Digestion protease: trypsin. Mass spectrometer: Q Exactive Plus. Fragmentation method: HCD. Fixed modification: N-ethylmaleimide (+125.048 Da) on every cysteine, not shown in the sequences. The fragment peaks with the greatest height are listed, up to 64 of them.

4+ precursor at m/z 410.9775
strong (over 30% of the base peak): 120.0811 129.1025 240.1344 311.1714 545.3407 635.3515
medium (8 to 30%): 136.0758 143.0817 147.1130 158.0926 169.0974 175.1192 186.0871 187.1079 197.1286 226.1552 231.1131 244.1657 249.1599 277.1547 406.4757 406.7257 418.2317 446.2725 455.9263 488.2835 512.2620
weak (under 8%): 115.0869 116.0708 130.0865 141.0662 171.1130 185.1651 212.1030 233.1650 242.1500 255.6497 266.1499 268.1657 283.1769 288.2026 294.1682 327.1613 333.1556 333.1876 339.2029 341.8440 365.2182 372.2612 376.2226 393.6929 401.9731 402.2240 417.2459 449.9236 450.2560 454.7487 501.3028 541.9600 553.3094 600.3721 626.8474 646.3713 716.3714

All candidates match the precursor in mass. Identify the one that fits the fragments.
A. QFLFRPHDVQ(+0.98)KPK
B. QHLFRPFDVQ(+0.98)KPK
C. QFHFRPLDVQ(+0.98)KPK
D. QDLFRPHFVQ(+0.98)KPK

A: QFLFRPHDVQ(+0.98)KPK. b and y ions matched in the spectrum: 9 for A, 5 for B, 7 for C and 5 for D.

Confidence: 99%
Labelled peaks:
* 120.0811 = immonium F
* 129.1025 = y1-H2O
* 130.0865 = y1-NH3
* 147.1130 = y1
* 226.1552 = y2-H2O
* 244.1657 = y2
* 372.2612 = y3
* 406.4757 = precursor-H2O^4
* 406.7257 = precursor-NH3^4
* 418.2317 = y10^3
* 454.7487 = b7-H2O^2
* 455.9263 = y11^3
* 501.3028 = y4
* 512.2620 = b8-H2O^2
* 553.3094 = y9^2
* 600.3721 = y5
* 626.8474 = y10^2